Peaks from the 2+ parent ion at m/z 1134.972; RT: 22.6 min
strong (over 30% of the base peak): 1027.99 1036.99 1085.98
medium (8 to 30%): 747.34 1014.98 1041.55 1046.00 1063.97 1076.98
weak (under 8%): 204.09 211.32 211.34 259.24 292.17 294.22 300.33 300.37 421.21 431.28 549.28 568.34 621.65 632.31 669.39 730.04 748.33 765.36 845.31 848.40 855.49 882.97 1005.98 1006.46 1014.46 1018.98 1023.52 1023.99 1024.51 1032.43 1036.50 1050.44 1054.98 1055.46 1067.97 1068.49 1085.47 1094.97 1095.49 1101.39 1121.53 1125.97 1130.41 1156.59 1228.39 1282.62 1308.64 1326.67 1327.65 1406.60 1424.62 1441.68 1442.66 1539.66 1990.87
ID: R[+6.0201]EEQT[+79.9663]DTS[+79.9663]DGESVTHHIR[+6.0201]
ID confidence: 90%
Other possibilities: R[+6.0201]EEQT[+79.9663]DT[+79.9663]SDGESVTHHIR[+6.0201] [10%]
The site of the modification is ambiguous.
Molecular formula: C71[13C]12H135N29O41P2; Monoisotopic mass: 2267.9248 Da; Bond coverage: 12 of 17; Protein: Guanine nucleotide-binding protein-like 1 (GNL1, P36915); Order not shown by the fragments: R1-E2, T7-S8, G10-E11, S12-V13, I17-R18
Peak identities (best match):
292.17 b2
294.22 y2
421.21 b3
431.28 y3
549.28 b4
568.34 y4
632.31 b5-H3PO4
669.39 y5
747.34 b6-H3PO4
845.31 b6
848.40 b7-H3PO4
855.49 y7
1041.55 y9
1085.98 parent-H3PO4++
1125.97 parent-H2O++
1130.41 b9-H3PO4
1156.59 y10
1228.39 b9
1326.67 y12-H3PO4
1406.60 y12-H2O
1424.62 y12
1441.68 y13-H3PO4
1539.66 y13

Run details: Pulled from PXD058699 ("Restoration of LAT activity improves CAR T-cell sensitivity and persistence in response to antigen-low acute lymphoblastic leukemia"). The biological source of the sample is Homo sapiens. Sample conditions: strain: Jurkat (CD22BBz CAR clone) co-incubated with NALM6; material: cells; time: 15 min co-incubation; extract: phosphopeptides (TiO2 and Fe-NTA enrichment); fraction: high pH fraction 6. The protein sample was treated with trypsin for digestion. MS2 spectra: HCD, acquired on Q Exactive HF-X.